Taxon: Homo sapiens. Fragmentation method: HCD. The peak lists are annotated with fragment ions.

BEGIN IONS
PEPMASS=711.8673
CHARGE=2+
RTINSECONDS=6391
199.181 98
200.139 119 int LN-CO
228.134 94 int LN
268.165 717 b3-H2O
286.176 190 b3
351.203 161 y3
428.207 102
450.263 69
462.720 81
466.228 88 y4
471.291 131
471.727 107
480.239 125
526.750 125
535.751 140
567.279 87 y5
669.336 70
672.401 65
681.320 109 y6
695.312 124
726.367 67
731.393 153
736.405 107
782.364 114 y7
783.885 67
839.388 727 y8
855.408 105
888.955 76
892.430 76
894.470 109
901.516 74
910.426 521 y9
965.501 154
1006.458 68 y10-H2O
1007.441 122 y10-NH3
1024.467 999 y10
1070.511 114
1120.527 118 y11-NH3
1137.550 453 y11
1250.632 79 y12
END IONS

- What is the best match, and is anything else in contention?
  ATILNAGTNTDGFK (confidence 99%)

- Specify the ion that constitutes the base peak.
  The peak at m/z 1024.467 is the ion y10, which here means the last 10 residues (NAGTNTDGFK), charge 1+.

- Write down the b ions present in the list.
  b3.

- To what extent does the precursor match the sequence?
  From the calculated m/z, 711.8648, an error of +3.5 ppm follows.

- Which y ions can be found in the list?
  y3, y4, y5, y6, y7, y8, y9, y10, y11 and y12.